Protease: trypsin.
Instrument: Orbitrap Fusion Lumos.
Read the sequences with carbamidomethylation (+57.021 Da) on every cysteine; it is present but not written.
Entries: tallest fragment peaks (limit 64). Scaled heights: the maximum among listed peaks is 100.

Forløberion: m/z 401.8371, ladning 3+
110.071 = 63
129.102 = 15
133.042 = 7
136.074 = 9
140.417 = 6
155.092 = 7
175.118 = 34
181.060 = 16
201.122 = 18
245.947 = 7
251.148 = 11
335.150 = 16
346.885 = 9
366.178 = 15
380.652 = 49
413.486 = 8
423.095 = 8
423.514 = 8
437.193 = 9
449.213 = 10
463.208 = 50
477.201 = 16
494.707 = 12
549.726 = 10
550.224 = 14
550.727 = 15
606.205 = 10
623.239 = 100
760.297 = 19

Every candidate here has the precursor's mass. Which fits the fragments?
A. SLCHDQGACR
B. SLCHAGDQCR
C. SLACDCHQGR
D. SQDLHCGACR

Chosen: D (SQDLHCGACR). The matched b and y ions number 4 for A, 4 for B, 2 for C and 8 for D.

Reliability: 99%
Explained peaks:
110.071 Imm-H
133.042 Imm-C(cam)
175.118 y(1)
251.148 internal-LH
335.150 y(2)
366.178 internal-DLH
380.652 y(6)++
437.193 y(7)++
463.208 y(4)
494.707 y(8)++
549.726 y(9)-H2O++
550.224 y(9)-NH3++
550.727 y(9)-NH3++ 13C
623.239 y(5)
760.297 y(6)